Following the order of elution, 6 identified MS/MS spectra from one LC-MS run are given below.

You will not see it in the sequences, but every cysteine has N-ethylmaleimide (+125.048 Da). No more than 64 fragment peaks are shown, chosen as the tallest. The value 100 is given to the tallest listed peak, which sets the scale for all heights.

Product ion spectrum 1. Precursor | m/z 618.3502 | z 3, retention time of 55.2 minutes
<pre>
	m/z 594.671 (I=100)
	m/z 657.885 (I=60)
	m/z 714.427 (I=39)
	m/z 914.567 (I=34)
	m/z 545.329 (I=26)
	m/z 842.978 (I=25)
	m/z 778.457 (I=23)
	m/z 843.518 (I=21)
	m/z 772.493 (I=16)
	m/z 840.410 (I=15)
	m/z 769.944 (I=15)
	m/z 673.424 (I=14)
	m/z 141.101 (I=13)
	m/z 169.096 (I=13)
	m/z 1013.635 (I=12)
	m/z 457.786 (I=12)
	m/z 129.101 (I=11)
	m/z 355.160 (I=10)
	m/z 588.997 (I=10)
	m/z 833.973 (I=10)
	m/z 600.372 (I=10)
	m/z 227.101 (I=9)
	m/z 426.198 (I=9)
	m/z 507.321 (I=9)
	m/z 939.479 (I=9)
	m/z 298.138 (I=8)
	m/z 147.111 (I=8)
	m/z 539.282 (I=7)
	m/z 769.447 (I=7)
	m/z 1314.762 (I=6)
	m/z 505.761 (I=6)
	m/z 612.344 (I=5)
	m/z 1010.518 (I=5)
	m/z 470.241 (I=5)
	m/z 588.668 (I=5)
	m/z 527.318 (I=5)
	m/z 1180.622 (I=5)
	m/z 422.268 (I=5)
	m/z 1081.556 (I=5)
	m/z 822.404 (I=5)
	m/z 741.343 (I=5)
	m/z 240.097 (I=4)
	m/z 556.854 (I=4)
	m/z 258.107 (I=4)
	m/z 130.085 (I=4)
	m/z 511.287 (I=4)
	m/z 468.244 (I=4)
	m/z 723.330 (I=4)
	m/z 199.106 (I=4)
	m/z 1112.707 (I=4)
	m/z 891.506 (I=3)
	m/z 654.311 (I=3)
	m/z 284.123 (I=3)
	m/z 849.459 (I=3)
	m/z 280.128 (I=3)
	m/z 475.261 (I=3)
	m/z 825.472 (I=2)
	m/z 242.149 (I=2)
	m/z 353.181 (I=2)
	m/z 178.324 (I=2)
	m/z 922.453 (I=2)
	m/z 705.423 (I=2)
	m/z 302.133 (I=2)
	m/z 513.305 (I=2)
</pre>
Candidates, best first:
- APEQLDSVVAAVKPTSLK, probability 99%
Modifications: none
Error: -1.0 ppm
Bond coverage: 14 of 17
Neutral mass: 1852.029 Da
Residues the ladder does not order: P14-L17
Labelled peaks: 129.101 -> y1-H2O; 130.085 -> y1-NH3; 141.101 -> a2; 147.111 -> y1; 169.096 -> b2; 199.106 -> int PT; 227.101 -> int PE; 240.097 -> int EQ-H2O; 242.149 -> int QL; 258.107 -> int EQ; 280.128 -> b3-H2O; 284.123 -> int DSV-H2O; 298.138 -> b3; 302.133 -> int DSV; 355.160 -> int PEQ; 422.268 -> y8++; 426.198 -> b4; 457.786 -> y9++; 468.244 -> int PEQL; 507.321 -> y10++; 511.287 -> a5; 527.318 -> y5-H2O; 539.282 -> b5; 545.329 -> y5; 556.854 -> y11++; 594.671 -> y17+++; 600.372 -> y12++; 612.344 -> prec-H2O+++; 654.311 -> b6; 657.885 -> y13++; 673.424 -> y6; 705.423 -> y14-H2O++; 714.427 -> y14++; 723.330 -> b7-H2O; 741.343 -> b7; 769.447 -> y15-H2O++; 769.944 -> y15-NH3++; 772.493 -> y7; 778.457 -> y15++; 822.404 -> b8-H2O; 833.973 -> y16-H2O++; 840.410 -> b8; 842.978 -> y16++; 891.506 -> y17++; 914.567 -> y9; 922.453 -> b9-NH3; 939.479 -> b9; 1010.518 -> b10; 1013.635 -> y10; 1081.556 -> b11; 1112.707 -> y11; 1180.622 -> b12; 1314.762 -> y13

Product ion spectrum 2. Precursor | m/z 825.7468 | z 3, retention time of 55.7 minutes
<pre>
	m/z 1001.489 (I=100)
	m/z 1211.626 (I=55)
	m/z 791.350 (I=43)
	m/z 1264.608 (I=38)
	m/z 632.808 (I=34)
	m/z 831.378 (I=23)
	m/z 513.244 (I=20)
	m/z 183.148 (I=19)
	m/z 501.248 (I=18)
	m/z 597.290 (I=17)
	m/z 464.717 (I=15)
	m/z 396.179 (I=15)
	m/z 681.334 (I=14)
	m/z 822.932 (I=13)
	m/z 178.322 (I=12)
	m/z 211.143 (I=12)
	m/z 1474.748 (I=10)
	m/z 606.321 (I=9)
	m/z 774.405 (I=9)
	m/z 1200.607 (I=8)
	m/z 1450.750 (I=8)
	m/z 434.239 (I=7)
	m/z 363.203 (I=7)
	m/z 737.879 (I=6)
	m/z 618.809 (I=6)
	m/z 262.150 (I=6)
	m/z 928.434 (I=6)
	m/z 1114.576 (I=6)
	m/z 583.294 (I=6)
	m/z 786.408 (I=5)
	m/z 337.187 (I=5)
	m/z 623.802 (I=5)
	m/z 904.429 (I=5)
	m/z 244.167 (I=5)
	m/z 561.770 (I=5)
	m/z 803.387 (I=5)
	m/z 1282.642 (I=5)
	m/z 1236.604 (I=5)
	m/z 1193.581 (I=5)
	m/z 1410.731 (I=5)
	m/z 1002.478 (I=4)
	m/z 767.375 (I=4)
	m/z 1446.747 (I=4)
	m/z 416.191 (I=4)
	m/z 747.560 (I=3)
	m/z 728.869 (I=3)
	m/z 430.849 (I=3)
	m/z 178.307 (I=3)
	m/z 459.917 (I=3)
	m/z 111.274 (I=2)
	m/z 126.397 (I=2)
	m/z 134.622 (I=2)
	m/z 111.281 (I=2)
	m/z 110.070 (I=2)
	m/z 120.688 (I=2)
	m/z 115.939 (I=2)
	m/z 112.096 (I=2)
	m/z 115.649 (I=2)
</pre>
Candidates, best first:
- TM[Oxidation]SRPGNAPPPAAPLPLPTTDDSR, probability 90%
Modifications: oxidation on M2
Error: -1.5 ppm
Bond coverage: 11 of 23
Neutral mass: 2474.219 Da
Residues the ladder does not order: T1-A8, P18-D22, S23-R24
Labelled peaks: 183.148 -> int PL-CO; 211.143 -> int PL; 262.150 -> y2; 337.187 -> int PPAA; 363.203 -> int APPP; 396.179 -> y7++; 416.191 -> b8++; 434.239 -> int PPPAA; 464.717 -> b9++; 501.248 -> y9++; 513.244 -> b10++; 561.770 -> b11++; 597.290 -> b12++; 606.321 -> y11++; 623.802 -> b13-H2O++; 632.808 -> b13++; 681.334 -> b14++; 728.869 -> b15-H2O++; 737.879 -> b15++; 767.375 -> b8-CH4SO; 774.405 -> y15++; 786.408 -> b16++; 791.350 -> y7; 803.387 -> a8; 822.932 -> y16++; 831.378 -> b8; 904.429 -> y8; 928.434 -> b9; 1001.489 -> y9; 1114.576 -> y10; 1193.581 -> b12; 1200.607 -> b13-CH4SO; 1211.626 -> y11; 1264.608 -> b13; 1446.747 -> a15; 1450.750 -> y14; 1474.748 -> b15

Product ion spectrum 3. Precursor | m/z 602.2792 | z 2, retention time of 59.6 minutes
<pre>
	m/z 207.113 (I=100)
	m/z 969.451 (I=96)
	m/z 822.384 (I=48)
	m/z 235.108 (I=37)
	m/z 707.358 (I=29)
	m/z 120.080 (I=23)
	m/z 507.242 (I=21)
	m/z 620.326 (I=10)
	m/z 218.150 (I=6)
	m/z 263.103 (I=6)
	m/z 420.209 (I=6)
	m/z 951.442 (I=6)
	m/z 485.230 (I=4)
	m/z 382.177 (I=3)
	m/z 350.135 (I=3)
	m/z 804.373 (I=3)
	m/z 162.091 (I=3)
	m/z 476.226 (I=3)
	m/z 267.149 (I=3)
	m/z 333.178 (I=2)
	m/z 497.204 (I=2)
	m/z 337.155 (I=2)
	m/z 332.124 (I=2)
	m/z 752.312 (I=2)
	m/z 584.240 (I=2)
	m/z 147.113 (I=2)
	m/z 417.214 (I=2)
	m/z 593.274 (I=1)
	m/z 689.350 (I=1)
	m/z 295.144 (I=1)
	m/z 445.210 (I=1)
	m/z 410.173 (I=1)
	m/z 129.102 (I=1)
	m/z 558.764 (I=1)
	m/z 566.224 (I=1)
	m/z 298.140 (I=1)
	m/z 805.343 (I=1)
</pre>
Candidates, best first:
- SFFDSISSDAK, probability 99%
Modifications: none
Error: -1.4 ppm
Bond coverage: 10 of 10
Neutral mass: 1202.544 Da
Residues the ladder does not order: none
Labelled peaks: 120.080 -> F immonium; 129.102 -> y1-H2O; 147.113 -> y1; 207.113 -> a2; 218.150 -> y2; 235.108 -> b2; 263.103 -> int FD; 267.149 -> int FF-CO; 295.144 -> int FF; 332.124 -> int FDS-H2O; 333.178 -> y3; 350.135 -> int FDS; 382.177 -> b3; 410.173 -> int FFD; 420.209 -> y4; 476.226 -> y9-H2O++; 485.230 -> y9++; 497.204 -> b4; 507.242 -> y5; 558.764 -> y10++; 566.224 -> b5-H2O; 584.240 -> b5; 593.274 -> prec-H2O++; 620.326 -> y6; 689.350 -> y7-H2O; 707.358 -> y7; 804.373 -> y8-H2O; 822.384 -> y8; 951.442 -> y9-H2O; 969.451 -> y9

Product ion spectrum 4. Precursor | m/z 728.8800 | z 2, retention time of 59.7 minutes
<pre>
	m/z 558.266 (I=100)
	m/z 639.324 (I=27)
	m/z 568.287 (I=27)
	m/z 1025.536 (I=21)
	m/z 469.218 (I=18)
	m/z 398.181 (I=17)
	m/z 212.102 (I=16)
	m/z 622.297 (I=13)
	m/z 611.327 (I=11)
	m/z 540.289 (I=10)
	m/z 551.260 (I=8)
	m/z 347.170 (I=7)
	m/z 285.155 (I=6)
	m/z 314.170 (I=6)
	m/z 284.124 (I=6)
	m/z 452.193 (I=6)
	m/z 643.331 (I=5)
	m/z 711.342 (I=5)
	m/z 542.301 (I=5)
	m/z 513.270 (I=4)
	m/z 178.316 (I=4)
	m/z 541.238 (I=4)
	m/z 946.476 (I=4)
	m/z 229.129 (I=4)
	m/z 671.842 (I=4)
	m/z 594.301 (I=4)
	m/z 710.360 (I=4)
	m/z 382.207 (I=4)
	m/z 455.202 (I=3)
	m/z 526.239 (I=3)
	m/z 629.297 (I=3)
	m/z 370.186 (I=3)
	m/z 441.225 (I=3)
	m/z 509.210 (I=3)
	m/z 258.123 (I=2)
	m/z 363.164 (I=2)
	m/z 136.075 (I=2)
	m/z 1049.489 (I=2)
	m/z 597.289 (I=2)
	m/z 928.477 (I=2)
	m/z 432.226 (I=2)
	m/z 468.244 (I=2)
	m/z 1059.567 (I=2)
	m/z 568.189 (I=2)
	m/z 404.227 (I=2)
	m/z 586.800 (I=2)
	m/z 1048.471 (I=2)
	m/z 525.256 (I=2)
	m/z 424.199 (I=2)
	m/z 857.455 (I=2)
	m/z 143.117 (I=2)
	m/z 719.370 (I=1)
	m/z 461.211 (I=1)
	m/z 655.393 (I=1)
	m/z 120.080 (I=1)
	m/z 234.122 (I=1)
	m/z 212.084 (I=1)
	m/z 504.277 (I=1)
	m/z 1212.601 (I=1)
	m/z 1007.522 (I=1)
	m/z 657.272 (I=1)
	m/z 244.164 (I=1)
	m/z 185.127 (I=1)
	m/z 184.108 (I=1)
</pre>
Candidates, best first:
- GLNFPASDIPAQAR, probability 90%
Modifications: none
Error: -1.1 ppm
Bond coverage: 6 of 13
Neutral mass: 1455.745 Da
Residues the ladder does not order: G1-N3, S7-D8, P10-R14
Labelled peaks: 120.080 -> F immonium; 143.117 -> a2; 229.129 -> y2-NH3; 285.155 -> b3; 404.227 -> a4; 432.226 -> b4; 504.277 -> y10-H2O++; 513.270 -> y10++; 542.301 -> y5; 586.800 -> y11++; 655.393 -> y6; 857.455 -> y8; 928.477 -> y9; 1007.522 -> y10-H2O; 1025.536 -> y10

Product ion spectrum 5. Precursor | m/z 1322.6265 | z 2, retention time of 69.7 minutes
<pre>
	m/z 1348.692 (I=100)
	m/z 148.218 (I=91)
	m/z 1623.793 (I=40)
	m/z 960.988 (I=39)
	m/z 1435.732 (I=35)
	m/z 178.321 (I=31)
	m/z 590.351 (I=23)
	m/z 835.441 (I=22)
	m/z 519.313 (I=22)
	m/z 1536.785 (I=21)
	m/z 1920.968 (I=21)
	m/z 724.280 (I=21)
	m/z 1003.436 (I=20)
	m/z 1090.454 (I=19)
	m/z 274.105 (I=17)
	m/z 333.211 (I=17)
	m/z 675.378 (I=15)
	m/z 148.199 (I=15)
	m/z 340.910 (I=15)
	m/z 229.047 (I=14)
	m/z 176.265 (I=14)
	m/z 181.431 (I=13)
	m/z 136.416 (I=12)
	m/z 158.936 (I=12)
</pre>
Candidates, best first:
- DASTFDSPSLSTSPSETVSSAASVVSK, probability 90%
Modifications: none
Error: -0.6 ppm
Bond coverage: 10 of 26
Neutral mass: 2643.238 Da
Residues the ladder does not order: D1-S3, T4-S7, P8-L10, P14-V18, S19-A21, S23-V24, V25-K27
Labelled peaks: 274.105 -> b3; 333.211 -> y3; 519.313 -> y5; 590.351 -> y6; 724.280 -> b7; 835.441 -> y9; 960.988 -> y20++; 1003.436 -> b10-H2O; 1090.454 -> b11-H2O; 1348.692 -> y14; 1435.732 -> y15; 1536.785 -> y16; 1623.793 -> y17; 1920.968 -> y20

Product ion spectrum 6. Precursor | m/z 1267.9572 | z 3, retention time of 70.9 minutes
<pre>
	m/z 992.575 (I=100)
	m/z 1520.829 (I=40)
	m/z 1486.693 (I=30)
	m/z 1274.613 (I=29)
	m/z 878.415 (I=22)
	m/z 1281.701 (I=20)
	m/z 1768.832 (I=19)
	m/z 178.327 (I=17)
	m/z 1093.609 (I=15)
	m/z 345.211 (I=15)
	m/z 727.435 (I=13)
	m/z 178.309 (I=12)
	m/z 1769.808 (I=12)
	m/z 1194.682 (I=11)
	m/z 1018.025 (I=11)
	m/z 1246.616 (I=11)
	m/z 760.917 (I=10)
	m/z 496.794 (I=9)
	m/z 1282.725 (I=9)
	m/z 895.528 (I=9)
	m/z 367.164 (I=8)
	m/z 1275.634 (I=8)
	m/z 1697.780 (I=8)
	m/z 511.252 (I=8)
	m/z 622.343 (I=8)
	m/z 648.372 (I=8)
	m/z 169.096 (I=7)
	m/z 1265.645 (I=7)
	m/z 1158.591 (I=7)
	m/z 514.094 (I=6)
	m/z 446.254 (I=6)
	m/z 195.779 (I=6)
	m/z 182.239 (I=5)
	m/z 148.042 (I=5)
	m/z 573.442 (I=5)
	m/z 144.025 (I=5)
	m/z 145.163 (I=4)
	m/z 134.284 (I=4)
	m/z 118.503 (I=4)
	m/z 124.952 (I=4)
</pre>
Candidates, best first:
- AYSVDWRPEGLPDPNAPAESEPAASTTPPAPLATPTK, probability 90%
Modifications: none
Error: -0.9 ppm
Bond coverage: 14 of 36
Neutral mass: 3800.850 Da
Residues the ladder does not order: A1-R7, P8-L11, P12-D13, P14-N15, P17-E21, P22-A24, P29-A30, P31-A33, P35-K37
Labelled peaks: 169.096 -> int AP; 345.211 -> y3; 446.254 -> y4; 496.794 -> y10++; 727.435 -> y7; 760.917 -> y16++; 878.415 -> b7; 895.528 -> y9; 992.575 -> y10; 1093.609 -> y11; 1158.591 -> y24++; 1194.682 -> y12; 1246.616 -> a11; 1274.613 -> b11; 1281.701 -> y13; 1486.693 -> b13; 1520.829 -> y16; 1697.780 -> b15; 1768.832 -> b16

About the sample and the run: Organisms in this study: Yarrowia lipolytica and Rhodotorula toruloides. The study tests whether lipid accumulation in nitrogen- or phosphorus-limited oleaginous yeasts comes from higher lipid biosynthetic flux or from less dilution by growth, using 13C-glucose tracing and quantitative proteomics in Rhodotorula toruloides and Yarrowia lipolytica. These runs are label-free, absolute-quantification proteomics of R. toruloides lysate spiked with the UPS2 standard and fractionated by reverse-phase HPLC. Sample details: strain: IFO0880; material: cells; method: label-free data-dependent acquisition, Orbitrap Fusion Lumos. Digestion: trypsin. These are HCD spectra.